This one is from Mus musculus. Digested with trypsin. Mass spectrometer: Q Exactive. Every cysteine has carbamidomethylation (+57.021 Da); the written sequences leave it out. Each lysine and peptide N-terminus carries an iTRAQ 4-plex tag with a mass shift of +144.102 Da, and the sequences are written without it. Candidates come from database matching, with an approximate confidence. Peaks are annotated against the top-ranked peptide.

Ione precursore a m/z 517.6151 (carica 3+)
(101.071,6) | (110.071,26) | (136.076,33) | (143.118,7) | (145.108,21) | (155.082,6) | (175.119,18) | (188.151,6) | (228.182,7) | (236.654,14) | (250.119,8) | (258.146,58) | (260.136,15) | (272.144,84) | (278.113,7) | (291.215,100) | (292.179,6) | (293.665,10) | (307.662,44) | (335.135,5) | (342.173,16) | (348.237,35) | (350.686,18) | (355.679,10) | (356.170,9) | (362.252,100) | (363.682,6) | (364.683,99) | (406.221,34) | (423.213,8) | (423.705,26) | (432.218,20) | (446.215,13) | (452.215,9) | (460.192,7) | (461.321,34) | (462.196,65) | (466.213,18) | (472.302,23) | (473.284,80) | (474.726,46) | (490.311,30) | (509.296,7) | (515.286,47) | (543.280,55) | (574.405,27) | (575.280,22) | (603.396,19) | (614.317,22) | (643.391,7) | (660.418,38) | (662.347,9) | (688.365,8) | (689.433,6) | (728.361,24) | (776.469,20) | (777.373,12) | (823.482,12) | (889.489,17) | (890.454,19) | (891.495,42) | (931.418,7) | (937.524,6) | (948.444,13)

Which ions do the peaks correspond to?
101.071: immonium Q; 110.071: immonium H; 136.076: immonium Y; 145.108: intact tag; 250.119: internal NY-CO; 272.144: b3++; 278.113: internal NY; 291.215: y1+; 292.179: b1+; 307.662: b4++; 335.135: internal NYG; 355.679: b5-H2O++; 356.170: b5-NH3++; 362.252: y2+; 364.683: b5++; 406.221: b2+; 446.215: b6++; 466.213: b7-NH3++; 472.302: y3-H2O+; 473.284: y3-NH3+; 474.726: b7++; 490.311: y3+; 515.286: a3+; 543.280: b3+; 603.396: y4+; 614.317: b4+; 643.391: y5-NH3+; 660.418: y5+; 728.361: b5+; 823.482: y6+; 931.418: b7-NH3+; 937.524: y7+; 948.444: b7+

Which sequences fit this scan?
FNHANYGLQAK, 99%

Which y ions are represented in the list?
y1, y2, y3, y4, y5, y6 and y7.

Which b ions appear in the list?
b1, b2, b3, b4, b5, b6 and b7.

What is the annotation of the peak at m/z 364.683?
Ion: b5++. m/z: 364.683. Corresponds to the first 5 residues (FNHAN), charge 2+.